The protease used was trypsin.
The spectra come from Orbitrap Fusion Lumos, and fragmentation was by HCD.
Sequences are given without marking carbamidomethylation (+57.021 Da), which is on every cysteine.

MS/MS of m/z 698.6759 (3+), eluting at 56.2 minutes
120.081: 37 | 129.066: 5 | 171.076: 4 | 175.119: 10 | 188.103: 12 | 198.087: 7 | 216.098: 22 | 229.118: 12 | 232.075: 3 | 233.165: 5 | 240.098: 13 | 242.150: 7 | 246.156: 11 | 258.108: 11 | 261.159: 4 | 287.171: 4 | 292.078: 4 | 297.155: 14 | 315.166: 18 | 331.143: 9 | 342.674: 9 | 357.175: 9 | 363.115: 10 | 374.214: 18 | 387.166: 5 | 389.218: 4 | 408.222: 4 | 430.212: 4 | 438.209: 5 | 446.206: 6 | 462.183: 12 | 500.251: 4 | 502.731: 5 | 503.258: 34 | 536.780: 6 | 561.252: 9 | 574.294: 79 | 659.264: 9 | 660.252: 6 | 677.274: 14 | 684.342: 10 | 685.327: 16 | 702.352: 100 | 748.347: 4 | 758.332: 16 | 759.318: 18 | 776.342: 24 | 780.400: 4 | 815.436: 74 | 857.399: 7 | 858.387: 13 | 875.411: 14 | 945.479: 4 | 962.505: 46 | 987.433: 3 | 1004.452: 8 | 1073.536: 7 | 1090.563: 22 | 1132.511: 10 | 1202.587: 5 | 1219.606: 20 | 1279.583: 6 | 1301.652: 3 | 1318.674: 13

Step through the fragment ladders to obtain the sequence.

Precursor m/z 698.6759 at 3+ works out to 2093.006 Da neutral mass.

The y series is read from the C-terminus and starts from water plus a proton (19.018):
y1 175.119: +156.101 = R
y2 246.156: +71.037 = A
y3 374.214: +128.058 = Q
y4 503.258: +129.044 = E
y5 574.294: +71.036 = A
y6 702.352: +128.058 = Q
y7 815.436: +113.084 = L/I
y8 962.505: +147.069 = F
y9 1090.563: +128.058 = Q
y10 1219.606: +129.043 = E
y11 1318.674: +99.068 = V
What remains between the final y ion and the whole peptide (MH+)? 775.34 = an unresolved gap

b series | from N-terminus | start H+ (1.007):
b2 216.098: +215.091 = a gap that could be N + T, or Q + S
b3 315.166: +99.068 = V
b4 446.206: +131.040 = M
b6 677.274: +231.068 = a gap that could be A + C(+57.02)
b7 776.342: +99.068 = V
b8 875.411: +99.069 = V
b9 1004.452: +129.041 = E
b10 1132.511: +128.059 = Q
b11 1279.583: +147.072 = F

From these steps alone: [215.091]VM[231.068]VVEQFLQAEQAR. L stands for leucine or isoleucine, which have the same mass.

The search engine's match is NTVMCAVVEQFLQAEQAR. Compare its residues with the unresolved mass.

215.091 Da is NT, whose residues add up to 215.091.
231.068 Da is C[+57.0215]A, whose residues add up to 231.068.
Calculated mass 2093.003 Da; observed 2093.006 Da.

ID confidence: 99%
Fragment annotation:
y1: 175.119
y2: 246.156
y3: 374.214
y4: 503.258
y5: 574.294
y6: 702.352
y7: 815.436
y7^2: 408.222
y8: 962.505
y9: 1090.563
y10: 1219.606
y11: 1318.674
b2: 216.098
b3: 315.166
b4: 446.206
b6: 677.274
b7: 776.342
b8: 875.411
b9: 1004.452
b10: 1132.511
b11: 1279.583
y6-H2O: 684.342
y6-NH3: 685.327
y6-H2O^2: 342.674
y8-NH3: 945.479
y9-NH3: 1073.536
y9-H2O^2: 536.780
y10-NH3: 1202.587
y11-NH3: 1301.652
b2-H2O: 198.087
b3-H2O: 297.155
b6-H2O: 659.264
b6-NH3: 660.252
b7-H2O: 758.332
b7-NH3: 759.318
b8-H2O: 857.399
b8-NH3: 858.387
b9-NH3: 987.433
a2: 188.103
a3: 287.171
a7: 748.347
int VE: 229.118
int CA: 232.075
int FL-CO: 233.165
int EQ-H2O: 240.098
int LQ: 242.150
int EQ: 258.108
int FL: 261.159
int MC: 292.078
int CAV: 331.143
int VEQ: 357.175
int MCA: 363.115
int QFL: 389.218
int CAVV: 430.212
int VMCA: 462.183
immonium F: 120.081